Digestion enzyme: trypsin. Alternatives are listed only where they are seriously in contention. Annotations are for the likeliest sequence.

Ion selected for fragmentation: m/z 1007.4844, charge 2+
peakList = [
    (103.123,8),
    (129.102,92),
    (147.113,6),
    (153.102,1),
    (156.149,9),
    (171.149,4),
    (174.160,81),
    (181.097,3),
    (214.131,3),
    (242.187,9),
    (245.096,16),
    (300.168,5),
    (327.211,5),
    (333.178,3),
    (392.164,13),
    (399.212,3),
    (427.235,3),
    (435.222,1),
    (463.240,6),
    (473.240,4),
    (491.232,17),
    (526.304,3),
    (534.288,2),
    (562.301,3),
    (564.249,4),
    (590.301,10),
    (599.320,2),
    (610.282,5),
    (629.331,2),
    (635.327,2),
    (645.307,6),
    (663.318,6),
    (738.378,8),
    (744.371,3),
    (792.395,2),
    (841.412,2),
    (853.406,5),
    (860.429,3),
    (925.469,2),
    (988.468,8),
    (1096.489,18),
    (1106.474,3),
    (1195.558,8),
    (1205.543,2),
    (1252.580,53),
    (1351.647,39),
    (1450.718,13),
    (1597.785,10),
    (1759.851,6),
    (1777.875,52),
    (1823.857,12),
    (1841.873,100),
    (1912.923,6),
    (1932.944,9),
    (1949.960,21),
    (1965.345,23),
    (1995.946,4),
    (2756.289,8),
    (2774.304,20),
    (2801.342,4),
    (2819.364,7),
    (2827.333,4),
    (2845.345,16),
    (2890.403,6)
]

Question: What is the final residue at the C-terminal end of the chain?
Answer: Lysine, symbol K.

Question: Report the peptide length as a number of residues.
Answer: It contains 18 residues.

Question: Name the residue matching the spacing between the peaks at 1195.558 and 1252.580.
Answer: It works out to 57.022, which fits glycine (G) (residue mass 57.021).

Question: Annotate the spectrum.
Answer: {"y1": 147.11, "y3": 333.18, "y5": 610.28, "y6": 738.38, "y7": 853.41, "y9": 1096.49, "y10": 1195.56, "y11": 1252.58, "y12": 1351.65, "y13": 1450.72, "y14": 1597.79, "y16": 1841.87, "y17": 1912.92, "b5": 564.25, "b6": 663.32, "y1-H2O": 129.10, "y16-CH4SO": 1777.88, "y16-H2O": 1823.86, "b6-CH4SO": 599.32, "b6-H2O": 645.31, "b7-H2O": 744.37, "PM(+15.99)F internal": 392.16, "PM(+15.99)FV internal": 491.23, "PM(+15.99)FVV internal": 590.30}

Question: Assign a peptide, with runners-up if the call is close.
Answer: TAPM(+15.99)FVVGVNEDKYNGEK
Estimated probability: 99%

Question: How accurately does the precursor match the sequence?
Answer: The mass error is +1.4 ppm, as the calculated m/z is 1007.4829.

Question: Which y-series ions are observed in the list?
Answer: y1, y3, y5, y6, y7, y9, y10, y11, y12, y13, y14, y16 and y17.